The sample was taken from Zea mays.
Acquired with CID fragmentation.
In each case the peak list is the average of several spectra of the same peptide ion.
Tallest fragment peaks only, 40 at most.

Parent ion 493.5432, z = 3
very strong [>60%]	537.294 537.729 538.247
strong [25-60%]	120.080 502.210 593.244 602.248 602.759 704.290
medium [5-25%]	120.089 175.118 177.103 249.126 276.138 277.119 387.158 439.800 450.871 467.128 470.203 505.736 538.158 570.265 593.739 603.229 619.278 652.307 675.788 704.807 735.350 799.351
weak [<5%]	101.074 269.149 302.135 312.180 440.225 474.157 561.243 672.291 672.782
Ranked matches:
1. AGFEAGM[Oxidation]M[Oxidation]DPQHR | very strong, 99%
Modifications: oxidation on M7 and oxidation on M8
Elemental formula: C60H91N19O21S2
Theoretical neutral mass: 1477.6078 Da
Fragment annotation: 101.074 -> a2 | 120.080 -> imm F | 175.118 -> y1 | 249.126 -> internal-FE-CO | 269.149 -> y4(2+) | 276.138 -> b3 | 277.119 -> internal-FE | 312.180 -> y2 | 387.158 -> b4-H2O | 440.225 -> y3 | 467.128 -> internal-GM[Oxidation]M[Oxidation]D | 470.203 -> y8-CH4SO(2+) | 502.210 -> y8(2+) | 505.736 -> y9-CH4SO(2+) | 537.294 -> y4 | 537.729 -> y9(2+) | 593.244 -> y10-H2O(2+) | 593.739 -> y10-NH3(2+) | 602.248 -> y10(2+) | 602.759 -> y10(2+) 13C | 652.307 -> y5 | 672.291 -> y12-CH4SO(2+) | 672.782 -> y12-CH4SO(2+) 13C | 675.788 -> y11(2+) | 704.290 -> y12(2+) | 735.350 -> y6-CH4SO | 799.351 -> y6